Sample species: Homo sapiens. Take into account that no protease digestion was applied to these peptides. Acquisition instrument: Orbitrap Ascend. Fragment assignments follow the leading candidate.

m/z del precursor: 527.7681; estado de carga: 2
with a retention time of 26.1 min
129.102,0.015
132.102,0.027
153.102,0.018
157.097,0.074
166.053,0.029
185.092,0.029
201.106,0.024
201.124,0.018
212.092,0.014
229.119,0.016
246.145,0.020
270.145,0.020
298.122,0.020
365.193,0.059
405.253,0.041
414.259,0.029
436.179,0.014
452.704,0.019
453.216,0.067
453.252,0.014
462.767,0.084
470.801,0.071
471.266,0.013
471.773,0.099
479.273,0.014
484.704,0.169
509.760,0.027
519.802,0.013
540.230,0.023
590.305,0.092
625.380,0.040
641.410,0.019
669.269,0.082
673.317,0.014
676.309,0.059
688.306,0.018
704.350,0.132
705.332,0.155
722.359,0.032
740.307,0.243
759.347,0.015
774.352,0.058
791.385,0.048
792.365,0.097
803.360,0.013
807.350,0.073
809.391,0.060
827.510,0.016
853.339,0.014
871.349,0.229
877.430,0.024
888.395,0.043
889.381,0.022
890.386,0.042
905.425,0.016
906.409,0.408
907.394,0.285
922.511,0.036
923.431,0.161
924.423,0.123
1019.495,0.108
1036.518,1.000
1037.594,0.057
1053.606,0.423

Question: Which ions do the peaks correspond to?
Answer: 132.102: y1 +L; 246.145: y2 +N; 673.317: y6; 479.273: b4; 722.359: b6 +QD; 809.391: b7 +S; 923.431: b8 +N; 229.119: y2-NH3; 365.193: b3-NH3; 590.305: b5-NH3; 704.350: b6-H2O; 705.332: b6-NH3; 791.385: b7-H2O; 792.365: b7-NH3; 905.425: b8-H2O; 906.409: b8-NH3; 453.216: b8-H2O^2+

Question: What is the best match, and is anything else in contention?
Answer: QPRPQDSNL
ID confidence: 0.99
Next best: none
Apparently also in the isolation window: SPMAERSMM[Oxidation], charge 2, m/z 528.22; its peaks: 166.053: y1; 185.092: b2; 540.230: y4; 669.269: y5; 740.307: y6; 759.347: b7; 871.349: y7; 890.386: b8